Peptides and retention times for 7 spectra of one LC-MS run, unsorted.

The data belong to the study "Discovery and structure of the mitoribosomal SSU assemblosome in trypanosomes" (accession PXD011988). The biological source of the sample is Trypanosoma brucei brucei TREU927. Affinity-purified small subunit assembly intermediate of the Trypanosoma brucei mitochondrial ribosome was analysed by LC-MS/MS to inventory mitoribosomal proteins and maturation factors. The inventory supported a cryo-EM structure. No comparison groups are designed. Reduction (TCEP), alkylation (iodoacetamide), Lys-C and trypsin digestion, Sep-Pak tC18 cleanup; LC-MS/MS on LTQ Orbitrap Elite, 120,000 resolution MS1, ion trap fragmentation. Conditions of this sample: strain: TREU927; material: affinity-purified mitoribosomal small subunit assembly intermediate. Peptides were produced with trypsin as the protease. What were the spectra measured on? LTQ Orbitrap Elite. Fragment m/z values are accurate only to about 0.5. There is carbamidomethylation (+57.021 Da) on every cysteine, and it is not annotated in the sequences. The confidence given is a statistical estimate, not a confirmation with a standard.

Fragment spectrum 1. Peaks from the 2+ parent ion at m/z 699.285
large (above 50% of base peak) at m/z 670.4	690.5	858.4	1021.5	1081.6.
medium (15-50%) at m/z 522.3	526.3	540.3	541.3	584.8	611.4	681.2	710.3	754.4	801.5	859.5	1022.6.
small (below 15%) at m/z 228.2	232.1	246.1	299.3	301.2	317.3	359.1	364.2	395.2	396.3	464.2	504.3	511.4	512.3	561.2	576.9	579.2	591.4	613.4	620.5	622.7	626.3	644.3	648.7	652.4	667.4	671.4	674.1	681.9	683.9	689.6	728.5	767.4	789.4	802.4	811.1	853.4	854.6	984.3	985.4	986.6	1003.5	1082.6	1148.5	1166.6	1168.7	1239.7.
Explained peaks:
395.2: y(3)+ +YGR
526.3: y(4)+ +M
613.4: y(5)+ +S
670.4: y(6)+ +G
801.5: y(7)+ +M
858.4: y(8)+ +G
1021.5: y(9)+ +Y
511.4: y(9)++
576.9: y(10)++ +M
1239.7: y(11)+ +S
620.5: y(11)++
246.1: b(3)+ +TGS
540.3: b(5)+ +MY
728.5: b(7)+ +GM
1166.6: b(11)+
652.4: y(6)-H2O+
611.4: y(11)-H2O++
228.2: b(3)-H2O+
359.1: b(4)-H2O+
522.3: b(5)-H2O+
579.2: b(6)-H2O+
710.3: b(7)-H2O+
767.4: b(8)-H2O+
1148.5: b(11)-H2O+
512.3: a(5)+
690.5: parent-H2O++
671.4: y(6)+ isotope
802.4: y(7)+ isotope
859.5: y(8)+ isotope
1022.6: y(9)+ isotope
Best candidate: TGSMYGMGSMYGR
P(correct): 0.99
Eluted at 30.3 min

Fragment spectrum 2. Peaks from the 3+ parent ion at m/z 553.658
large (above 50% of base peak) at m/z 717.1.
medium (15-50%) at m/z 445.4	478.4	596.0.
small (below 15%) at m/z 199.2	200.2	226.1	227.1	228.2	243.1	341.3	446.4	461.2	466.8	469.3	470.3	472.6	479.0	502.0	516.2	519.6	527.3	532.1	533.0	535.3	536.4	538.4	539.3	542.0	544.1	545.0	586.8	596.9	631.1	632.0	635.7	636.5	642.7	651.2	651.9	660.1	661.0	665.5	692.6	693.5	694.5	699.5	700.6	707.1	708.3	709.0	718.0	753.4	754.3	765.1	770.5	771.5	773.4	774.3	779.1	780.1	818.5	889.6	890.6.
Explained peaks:
636.5: y(6)+
693.5: y(7)+ +G
889.6: y(9)+ +PV
445.4: y(9)++
502.0: y(10)++ +L
596.0: y(12)++ +ST
660.1: y(13)++ +Q
717.1: y(14)++ +N
478.4: y(14)+++
227.1: b(2)+ +LL
341.3: b(3)+ +N
469.3: b(4)+ +Q
770.5: b(7)+ +STL
199.2: a(2)+
708.3: y(14)-H2O++ or y(14)-NH3++
470.3: b(4)+ isotope
694.5: y(7)+ isotope
771.5: b(7)+ isotope
890.6: y(9)+ isotope
Best candidate: LLNQSTLPVGPHGVVK
P(correct): 0.99
Eluted at 27.6 min

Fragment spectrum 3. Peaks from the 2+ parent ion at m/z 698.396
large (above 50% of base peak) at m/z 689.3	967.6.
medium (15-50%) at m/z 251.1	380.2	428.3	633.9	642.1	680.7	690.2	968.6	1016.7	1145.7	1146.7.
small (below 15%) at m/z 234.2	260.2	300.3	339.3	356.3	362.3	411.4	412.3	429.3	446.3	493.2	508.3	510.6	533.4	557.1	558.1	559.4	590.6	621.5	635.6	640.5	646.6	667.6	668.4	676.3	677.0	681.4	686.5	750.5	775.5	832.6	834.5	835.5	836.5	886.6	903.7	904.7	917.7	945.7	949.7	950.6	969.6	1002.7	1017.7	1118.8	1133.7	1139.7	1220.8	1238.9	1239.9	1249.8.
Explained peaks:
260.2: y(2)+ +LK
446.3: y(4)+ +SV
559.4: y(5)+ +L
646.6: y(6)+ +S
775.5: y(7)+ +E
903.7: y(8)+ +Q
1016.7: y(9)+ +L
1145.7: y(10)+ +E
642.1: y(11)++ +H
251.1: b(2)+ +IH
380.2: b(3)+ +E
493.2: b(4)+ +L
621.5: b(5)+ +Q
750.5: b(6)+ +E
950.6: b(8)+ +SL
1249.8: b(11)+ +SVL
886.6: y(8)-NH3+
362.3: b(3)-H2O+
1118.8: b(10)-H2O+
689.3: parent-H2O++
904.7: y(8)+ isotope
1017.7: y(9)+ isotope
1146.7: y(10)+ isotope
Best candidate: IHELQESLSVLK
P(correct): 0.99
Eluted at 30.9 min

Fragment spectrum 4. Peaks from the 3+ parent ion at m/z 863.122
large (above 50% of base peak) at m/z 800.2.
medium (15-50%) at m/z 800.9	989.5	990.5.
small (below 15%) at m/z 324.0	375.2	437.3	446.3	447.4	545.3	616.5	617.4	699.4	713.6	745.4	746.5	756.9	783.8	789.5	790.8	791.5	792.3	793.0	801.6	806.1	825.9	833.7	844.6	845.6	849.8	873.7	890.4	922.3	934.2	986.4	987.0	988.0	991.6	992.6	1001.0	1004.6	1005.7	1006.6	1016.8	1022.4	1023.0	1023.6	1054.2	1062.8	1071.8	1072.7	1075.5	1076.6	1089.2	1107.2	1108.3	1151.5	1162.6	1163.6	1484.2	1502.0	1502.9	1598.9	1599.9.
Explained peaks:
375.2: y(3)+ +SLR
446.3: y(4)+ +A
545.3: y(5)+ +V
616.5: y(6)+ +A
745.4: y(7)+ +E
844.6: y(8)+ +V
1004.6: y(9)+ +C
1075.5: y(10)+ +A
1162.6: y(11)+ +S
1598.9: y(15)+
800.2: y(15)++
890.4: b(8)+
989.5: b(9)+ +V
713.6: b(13)++
756.9: b(14)++ +S
922.3: b(17)++ +ACV
1071.8: b(20)++ +EAV
1107.2: b(21)++ +A
447.4: y(4)+ isotope
617.4: y(6)+ isotope
746.5: y(7)+ isotope
845.6: y(8)+ isotope
990.5: b(9)+ isotope
1005.7: y(9)+ isotope
1076.6: y(10)+ isotope
1163.6: y(11)+ isotope
1599.9: y(15)+ isotope
Best candidate: LVHDPSLQVPPELSACVEAVASLR
P(correct): 0.99
Eluted at 70.3 min

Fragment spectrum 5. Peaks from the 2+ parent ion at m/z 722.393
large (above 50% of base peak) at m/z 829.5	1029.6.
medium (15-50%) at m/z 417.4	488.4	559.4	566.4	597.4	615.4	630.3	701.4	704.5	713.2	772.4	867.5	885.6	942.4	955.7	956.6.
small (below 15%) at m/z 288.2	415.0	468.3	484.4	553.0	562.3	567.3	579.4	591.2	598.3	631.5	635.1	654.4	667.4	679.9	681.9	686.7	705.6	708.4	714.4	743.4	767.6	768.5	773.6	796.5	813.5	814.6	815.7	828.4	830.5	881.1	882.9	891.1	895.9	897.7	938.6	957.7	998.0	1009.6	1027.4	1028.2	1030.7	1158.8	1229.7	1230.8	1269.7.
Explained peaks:
288.2: y(2)+ +LR
417.4: y(3)+ +E
488.4: y(4)+ +A
559.4: y(5)+ +A
630.3: y(6)+ +A
701.4: y(7)+ +A
772.4: y(8)+ +A
829.5: y(9)+ +G
1029.6: y(11)+ +SL
1158.8: y(12)+ +E
1229.7: y(13)+ +A
615.4: b(6)+
743.4: b(8)+ +GA
814.6: b(9)+ +A
885.6: b(10)+ +A
956.6: b(11)+ +A
1269.7: b(14)+ +AEL
484.4: b(5)-H2O+
597.4: b(6)-H2O+
654.4: b(7)-H2O+
796.5: b(9)-H2O+
867.5: b(10)-H2O+
938.6: b(11)-H2O+
1009.6: b(12)-H2O+
631.5: y(6)+ isotope
773.6: y(8)+ isotope
830.5: y(9)+ isotope
957.7: b(11)+ isotope
1030.7: y(11)+ isotope
Best candidate: TIAESLGAAAAAELR
P(correct): 0.99
Eluted at 53.4 min

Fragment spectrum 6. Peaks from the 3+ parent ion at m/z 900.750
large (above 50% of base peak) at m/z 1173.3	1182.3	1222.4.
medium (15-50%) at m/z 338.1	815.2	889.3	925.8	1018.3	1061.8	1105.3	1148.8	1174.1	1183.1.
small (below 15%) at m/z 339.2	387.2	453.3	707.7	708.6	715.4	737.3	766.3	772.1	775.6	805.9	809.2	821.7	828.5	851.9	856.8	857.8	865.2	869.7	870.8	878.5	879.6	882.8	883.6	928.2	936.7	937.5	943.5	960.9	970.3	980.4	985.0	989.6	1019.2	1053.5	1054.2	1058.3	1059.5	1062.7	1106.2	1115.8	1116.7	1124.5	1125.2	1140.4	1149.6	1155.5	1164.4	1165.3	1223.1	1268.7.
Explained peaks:
338.1: y(2)+ +YR
453.3: y(3)+ +D
715.4: y(5)+ +FD
828.5: y(6)+ +I
943.5: y(7)+ +D
772.1: y(12)++
821.7: y(13)++ +V
856.8: y(14)++ +A
925.8: y(15)++ +H
960.9: y(16)++ +A
989.6: y(17)++ +G
1018.3: y(18)++ +G
1061.8: y(19)++ +S
1105.3: y(20)++ +S
1148.8: y(21)++ +S
1222.4: y(22)++ +F
815.2: y(22)+++
879.6: b(17)++
1124.5: b(21)++
1182.3: b(22)++ +D
387.2: b(3)-H2O+
970.3: b(10)-H2O+
1173.3: b(22)-H2O++
Best candidate: EQFSSSGGAHAVQSLRDDIFDDYR
P(correct): 0.99
Eluted at 49.2 min

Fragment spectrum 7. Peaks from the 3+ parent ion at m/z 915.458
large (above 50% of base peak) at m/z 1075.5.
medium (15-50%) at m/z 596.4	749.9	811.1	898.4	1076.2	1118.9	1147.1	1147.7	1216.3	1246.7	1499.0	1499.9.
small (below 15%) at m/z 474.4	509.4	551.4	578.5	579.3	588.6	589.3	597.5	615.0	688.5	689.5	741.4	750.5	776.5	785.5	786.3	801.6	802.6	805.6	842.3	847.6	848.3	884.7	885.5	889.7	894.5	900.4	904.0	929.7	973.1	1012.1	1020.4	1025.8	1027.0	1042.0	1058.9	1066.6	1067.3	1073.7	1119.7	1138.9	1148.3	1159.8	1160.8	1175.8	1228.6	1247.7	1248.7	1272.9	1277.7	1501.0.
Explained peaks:
474.4: y(4)+
589.3: y(5)+ +D
688.5: y(6)+ +V
801.6: y(7)+ +L
929.7: y(8)+ +Q
1159.8: y(10)+ +TE
1272.9: y(11)+ +L
1499.0: y(13)+ +PE
749.9: y(13)++
785.5: y(14)++ +A
1075.5: y(20)++
1118.9: y(21)++ +S
1147.1: y(22)++ +G
811.1: y(23)+++ +H
509.4: b(5)+
596.4: b(6)+ +S
889.7: b(9)+ +PPV
1175.8: b(12)+ +SQA
588.6: b(12)++
1246.7: b(13)+ +A
615.0: b(13)-H2O++
597.5: b(6)+ isotope
689.5: y(6)+ isotope
1160.8: y(10)+ isotope
1247.7: b(13)+ isotope
1499.9: y(13)+ isotope
Best candidate: GEQHGSPPVSQAAPELTEQLVDNGKR
P(correct): 0.99
Eluted at 31.7 min